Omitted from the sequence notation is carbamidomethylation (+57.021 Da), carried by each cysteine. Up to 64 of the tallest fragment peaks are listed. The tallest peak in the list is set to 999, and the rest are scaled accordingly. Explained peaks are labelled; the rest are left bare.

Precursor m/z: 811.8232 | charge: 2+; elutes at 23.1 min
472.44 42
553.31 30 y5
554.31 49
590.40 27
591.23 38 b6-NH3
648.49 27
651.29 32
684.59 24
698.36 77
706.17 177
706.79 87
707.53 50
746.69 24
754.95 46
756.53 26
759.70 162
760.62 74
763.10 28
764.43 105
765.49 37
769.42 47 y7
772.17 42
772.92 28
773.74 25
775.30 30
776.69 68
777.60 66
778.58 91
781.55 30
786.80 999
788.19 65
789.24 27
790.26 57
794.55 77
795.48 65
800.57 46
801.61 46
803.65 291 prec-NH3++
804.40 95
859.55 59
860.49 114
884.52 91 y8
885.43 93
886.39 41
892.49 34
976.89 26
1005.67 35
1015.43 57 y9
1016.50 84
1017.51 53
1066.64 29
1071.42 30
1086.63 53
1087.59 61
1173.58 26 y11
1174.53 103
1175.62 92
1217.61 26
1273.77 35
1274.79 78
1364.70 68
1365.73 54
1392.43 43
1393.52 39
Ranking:
1. NDGYSAMN[Deamidated]SESAYGR	0.90
Mods: deamidation on N8; Elemental formula: C65H95N19O28S; Share of listed intensity explained: 12%; Backbone bonds with an ion: 5 of 14; Residues the ladder does not order: N1-Y4, S5-A6, S9-E10, S11-R15

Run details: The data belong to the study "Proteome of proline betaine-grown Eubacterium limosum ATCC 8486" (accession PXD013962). Biological source: Eubacterium limosum. The sample: strain: ATCC 8486; material: cells; medium: defined medium with 50 mM proline betaine; treatment: growth substrate proline betaine. Digestion enzyme: trypsin. MS/MS acquired on Orbitrap Fusion. Fragment masses are of low resolution, good to about 0.5 m/z.